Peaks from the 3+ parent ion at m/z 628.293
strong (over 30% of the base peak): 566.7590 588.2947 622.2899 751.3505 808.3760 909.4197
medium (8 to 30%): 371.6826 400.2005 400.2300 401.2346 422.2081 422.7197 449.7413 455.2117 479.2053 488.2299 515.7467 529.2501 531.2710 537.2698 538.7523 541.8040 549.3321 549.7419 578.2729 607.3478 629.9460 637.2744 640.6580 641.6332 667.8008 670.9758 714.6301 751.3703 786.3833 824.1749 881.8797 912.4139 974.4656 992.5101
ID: TNRGASQAGMTGYGMPRQ
P(correct): 0.90
Mods: none; Chemical formula: C75H123N27O26S2; Monoisotopic mass: 1881.8574 Da; Share of listed intensity explained: 61%; Bond coverage: 8 of 17; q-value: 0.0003; Species: Mus musculus; Neutral mass: 1881.857 Da
Fragment matches:
400.2300 y(3)
531.2710 y(4)
588.2947 y(5)
751.3505 y(6)
808.3760 y(7)
909.4197 y(8)
455.2117 y(8)++
786.3833 b(8)
422.2081 b(9)++
974.4656 b(10)
566.7590 b(12)++
479.2053 b(10)-NH3++
529.2501 b(11)-H2O++
667.8008 b(14)-H2O++
622.2899 precursor-H2O+++

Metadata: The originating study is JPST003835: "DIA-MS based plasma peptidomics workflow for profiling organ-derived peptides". Organism(s): Mus musculus. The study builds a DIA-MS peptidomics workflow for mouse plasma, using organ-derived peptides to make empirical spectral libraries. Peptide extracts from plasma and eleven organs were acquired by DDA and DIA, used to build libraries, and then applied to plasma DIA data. Experimental condition: material: kidney; extract: endogenous peptide extract. These peptides were analyzed without prior protease digestion. Mass spectrometer: timsTOF HT.